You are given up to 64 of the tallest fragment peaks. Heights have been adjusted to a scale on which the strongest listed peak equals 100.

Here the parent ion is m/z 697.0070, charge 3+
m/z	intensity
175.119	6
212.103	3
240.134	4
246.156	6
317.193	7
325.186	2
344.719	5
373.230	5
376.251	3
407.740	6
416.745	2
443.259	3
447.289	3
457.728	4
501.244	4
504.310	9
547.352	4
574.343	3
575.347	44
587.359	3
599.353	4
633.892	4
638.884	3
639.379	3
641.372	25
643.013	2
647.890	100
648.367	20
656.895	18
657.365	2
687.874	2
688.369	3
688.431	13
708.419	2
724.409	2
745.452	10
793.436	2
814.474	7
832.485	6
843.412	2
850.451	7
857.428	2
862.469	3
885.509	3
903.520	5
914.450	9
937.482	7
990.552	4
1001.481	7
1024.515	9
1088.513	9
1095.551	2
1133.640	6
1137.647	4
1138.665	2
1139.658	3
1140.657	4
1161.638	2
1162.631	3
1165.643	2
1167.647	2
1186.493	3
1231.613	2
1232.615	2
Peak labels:
575.35 b4
641.37 y6
688.43 b5
745.45 b6
504.31 b3
914.45 y9-H3PO4
1088.51 y11-H3PO4
1001.48 y10-H3PO4
814.47 b7-H2O
317.19 y3
175.12 y1
832.49 b7
246.16 y2
903.52 b8
547.35 a4
990.55 b9
501.24 y10-H3PO4++
457.73 y9-H3PO4++
447.29 b2
376.25 b1
212.10 PN internal
885.51 b8-H2O
1186.49 y11
325.19 PNL internal
857.43 y8-H3PO4
724.41 y7-CH4SO
Leading candidate: [+304.2071]-AAGALGSASSGS[+79.9663]M[+15.9949]PNLAAR (0.98)
Modifications: a TMTpro tag on the N-terminus, phosphorylation on S12 and oxidation on M13; Formula: C76[13C]7H143N24[15N]2O32PS; Monoisotopic mass: 2087.9996 Da; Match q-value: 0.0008; Protein's organism: Homo sapiens

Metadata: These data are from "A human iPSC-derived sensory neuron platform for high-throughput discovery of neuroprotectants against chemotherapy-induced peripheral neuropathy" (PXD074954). Taxon: Homo sapiens. Recorded for this sample: run type: fraction series; extract: Fe-NTA phosphopeptide enrichment; fraction: 18. Proteolysis was carried out with trypsin. Acquisition details: instrument Orbitrap Ascend, fragmentation HCD.